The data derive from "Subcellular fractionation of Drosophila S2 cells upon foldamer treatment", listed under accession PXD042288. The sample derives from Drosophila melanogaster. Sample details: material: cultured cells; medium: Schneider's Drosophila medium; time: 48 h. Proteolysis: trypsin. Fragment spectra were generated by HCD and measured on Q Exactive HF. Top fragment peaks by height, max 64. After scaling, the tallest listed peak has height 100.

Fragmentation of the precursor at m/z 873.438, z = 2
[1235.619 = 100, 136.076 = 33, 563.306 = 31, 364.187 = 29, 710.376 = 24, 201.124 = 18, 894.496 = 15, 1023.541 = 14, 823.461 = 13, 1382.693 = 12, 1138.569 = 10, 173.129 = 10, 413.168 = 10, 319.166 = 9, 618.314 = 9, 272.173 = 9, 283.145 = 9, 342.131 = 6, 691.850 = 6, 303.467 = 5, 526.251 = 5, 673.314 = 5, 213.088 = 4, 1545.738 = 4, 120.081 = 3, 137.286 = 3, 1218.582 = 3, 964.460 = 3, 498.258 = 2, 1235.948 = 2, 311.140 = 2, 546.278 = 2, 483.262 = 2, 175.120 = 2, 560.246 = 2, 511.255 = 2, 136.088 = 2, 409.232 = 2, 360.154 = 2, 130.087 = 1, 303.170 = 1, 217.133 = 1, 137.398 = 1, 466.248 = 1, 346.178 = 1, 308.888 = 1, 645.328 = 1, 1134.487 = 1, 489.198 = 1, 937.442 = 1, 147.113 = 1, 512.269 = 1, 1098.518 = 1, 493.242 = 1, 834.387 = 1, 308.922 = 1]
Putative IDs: {"SLYFPDEAIFPGHPR": 0.99}
Mods: none
Share of listed intensity explained: 89%
Backbone bonds with an ion: 12 of 14
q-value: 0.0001
Labelled peaks: 1235.62 [y11], 136.08 [immonium Y], 563.31 [y5], 364.19 [b3], 710.38 [y6], 201.12 [b2], 894.50 [y8], 1023.54 [y9], 823.46 [y7], 1382.69 [y12], 1138.57 [y10], 173.13 [a2], 413.17 [internal PDEA], 618.31 [y11²⁺], 272.17 [y2], 283.15 [internal YF-CO], 342.13 [internal PDE], 691.85 [y12²⁺], 526.25 [internal PDEAI], 213.09 [internal PD], 1545.74 [y13], 120.08 [immonium F], 1218.58 [y11-NH3], 311.14 [internal YF], 546.28 [y5-NH3], 483.26 [a4], 175.12 [y1], 511.26 [b4], 409.23 [y3], 360.15 [internal FPD], 346.18 [b3-H2O], 489.20 [internal FPDE], 512.27 [y9²⁺], 493.24 [b4-H2O]